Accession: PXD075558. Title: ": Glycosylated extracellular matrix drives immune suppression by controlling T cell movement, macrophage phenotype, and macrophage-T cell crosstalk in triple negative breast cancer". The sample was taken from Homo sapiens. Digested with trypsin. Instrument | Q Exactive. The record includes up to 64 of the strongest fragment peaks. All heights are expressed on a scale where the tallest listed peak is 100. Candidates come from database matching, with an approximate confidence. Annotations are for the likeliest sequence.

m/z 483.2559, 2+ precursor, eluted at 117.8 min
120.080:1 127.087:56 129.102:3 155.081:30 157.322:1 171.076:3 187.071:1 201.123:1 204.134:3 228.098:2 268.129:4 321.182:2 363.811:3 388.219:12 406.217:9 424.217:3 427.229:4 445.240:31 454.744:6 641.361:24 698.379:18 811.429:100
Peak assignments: 811.43 is y9, 127.09 is a2, 445.24 is y5, 155.08 is b2, 641.36 is y7, 698.38 is y8, 388.22 is y4, 406.22 is y9^2+, 454.74 is y10^2+, 427.23 is y5-H2O, 268.13 is b3, 424.22 is internal P[Oxidation]GPVG, 171.08 is internal P[Oxidation]G, 204.13 is y2, 129.10 is y1-H2O, 321.18 is y7^2+
Candidates, best first:
* GPP[Oxidation]GPVGPSGK (probable)
PTMs: oxidation on P3; Chemical formula: C42H68N12O14; Calculated mass: 964.4978 Da; Error: -0.6 ppm; Explained intensity: 97%; Backbone bonds with an ion: 7 of 10; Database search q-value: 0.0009; Observed mass: 964.497 Da